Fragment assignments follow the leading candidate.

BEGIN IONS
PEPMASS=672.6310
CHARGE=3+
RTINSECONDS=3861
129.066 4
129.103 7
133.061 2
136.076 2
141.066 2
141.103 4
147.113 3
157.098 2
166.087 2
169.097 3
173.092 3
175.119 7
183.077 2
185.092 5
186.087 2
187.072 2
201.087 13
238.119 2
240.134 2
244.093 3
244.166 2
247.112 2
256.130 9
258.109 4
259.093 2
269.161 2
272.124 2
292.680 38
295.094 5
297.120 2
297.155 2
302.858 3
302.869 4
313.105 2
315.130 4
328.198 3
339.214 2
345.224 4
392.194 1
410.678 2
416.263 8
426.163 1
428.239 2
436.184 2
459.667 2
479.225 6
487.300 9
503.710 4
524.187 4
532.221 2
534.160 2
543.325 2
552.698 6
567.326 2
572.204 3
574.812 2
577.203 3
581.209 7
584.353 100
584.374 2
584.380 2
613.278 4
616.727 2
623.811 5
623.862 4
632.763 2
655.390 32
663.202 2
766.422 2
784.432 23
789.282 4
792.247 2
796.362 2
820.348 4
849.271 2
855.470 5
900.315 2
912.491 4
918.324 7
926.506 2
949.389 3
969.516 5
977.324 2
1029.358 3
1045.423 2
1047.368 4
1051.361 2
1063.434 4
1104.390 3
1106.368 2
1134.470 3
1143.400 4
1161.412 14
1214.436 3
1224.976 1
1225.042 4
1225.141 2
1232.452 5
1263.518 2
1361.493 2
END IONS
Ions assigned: y_1 +R at 175.119; y_3 +GI at 345.224; y_4 +A at 416.263; y_5 +A at 487.300; y_6 +P at 584.353; y_6++ at 292.680; y_7 +A at 655.390; y_7++ at 328.198; y_8 +E at 784.432; y_9 +A at 855.470; y_9++ at 428.239; y_10 +G at 912.491; y_11 +G at 969.516; b_2 +SP at 185.092; b_3 +A at 256.130; b_6 +PGS(ph) at 577.203; b_8 +PD at 789.282; b_9 +E at 918.324; b_10 +E at 1047.368; b_11 +G at 1104.390; b_12 +G at 1161.412; b_13 +A at 1232.452; b_14 +E at 1361.493; y_6-NH3 at 567.326; y_8-H2O at 766.422; b_3-H2O at 238.119; b_5-H2O at 392.194; b_6-H3PO4 at 479.225; b_9-H3PO4 at 820.348; b_9-H2O at 900.315; b_10-H3PO4 at 949.389; b_10-H2O at 1029.358; b_12-H3PO4 at 1063.434; b_12-H2O at 1143.400; b_13-H3PO4 at 1134.470; b_13-H2O at 1214.436; b_14-H3PO4 at 1263.518; a_2 at 157.098; internal GA at 129.066; internal PA-CO at 141.103; internal PA at 169.097; internal AE-CO at 173.092; internal AE-H2O at 183.077; internal GGA at 186.087; internal EG at 187.072; internal AE at 201.087; internal APA at 240.134; internal EGG at 244.093; internal GAE at 258.109; internal EE at 259.093; internal AEA at 272.124; internal PAAG at 297.155; internal EGGA at 315.130; internal PGS(ph)PD at 534.160; internal PGS(ph)PDE at 663.202
Call: SPAPGS(ph)PDEEGGAEAPAAGIR
Reliability: 0.98
Other candidates: none
Modified residues: phosphorylation on S6
Molecular formula: C80H127N24O35P
Mass error: +3.9 ppm
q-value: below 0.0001
Protein match: Synemin (SYNM, O15061)
Residues: 1044-1064
Residues the ladder does not order: S1-P2, P4-S6, P7-D8, G19-I20

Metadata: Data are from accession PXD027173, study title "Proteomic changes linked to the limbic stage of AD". Sample species: Homo sapiens. Enzyme used for proteolysis: trypsin. These are HCD spectra acquired on Q Exactive HF.